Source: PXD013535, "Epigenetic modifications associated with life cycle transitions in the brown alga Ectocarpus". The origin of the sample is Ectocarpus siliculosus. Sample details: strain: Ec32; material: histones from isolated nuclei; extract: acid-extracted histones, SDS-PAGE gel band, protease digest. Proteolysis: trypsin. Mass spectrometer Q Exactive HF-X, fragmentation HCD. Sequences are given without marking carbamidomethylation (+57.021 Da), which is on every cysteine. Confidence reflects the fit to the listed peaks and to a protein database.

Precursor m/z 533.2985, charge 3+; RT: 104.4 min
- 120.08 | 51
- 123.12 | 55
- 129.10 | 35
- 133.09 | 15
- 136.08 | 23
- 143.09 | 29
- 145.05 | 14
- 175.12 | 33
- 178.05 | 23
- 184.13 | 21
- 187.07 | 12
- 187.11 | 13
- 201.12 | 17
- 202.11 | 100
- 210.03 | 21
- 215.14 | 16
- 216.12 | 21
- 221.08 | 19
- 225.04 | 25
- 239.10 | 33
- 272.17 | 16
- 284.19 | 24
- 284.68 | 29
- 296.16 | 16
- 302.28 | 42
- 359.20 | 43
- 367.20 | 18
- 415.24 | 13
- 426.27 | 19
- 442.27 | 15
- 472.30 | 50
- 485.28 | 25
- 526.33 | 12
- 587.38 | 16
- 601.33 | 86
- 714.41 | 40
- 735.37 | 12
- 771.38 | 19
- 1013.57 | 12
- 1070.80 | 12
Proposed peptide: VSIGDIADLLELSPR
Conf.: very high, 99%
Modifications: none; Elemental formula: C70H120N18O24; Mass error: +0.9 ppm; Intensity explained: 28%; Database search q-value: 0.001; Stretches of unproven order: V1-S2, I3-I6, A7-D8
Peak annotations: 601.33 y5, 472.30 y4, 359.20 y3, 714.41 y6, 175.12 y1, 771.38 b8, 272.17 y2, 187.11 b2, 1013.57 y9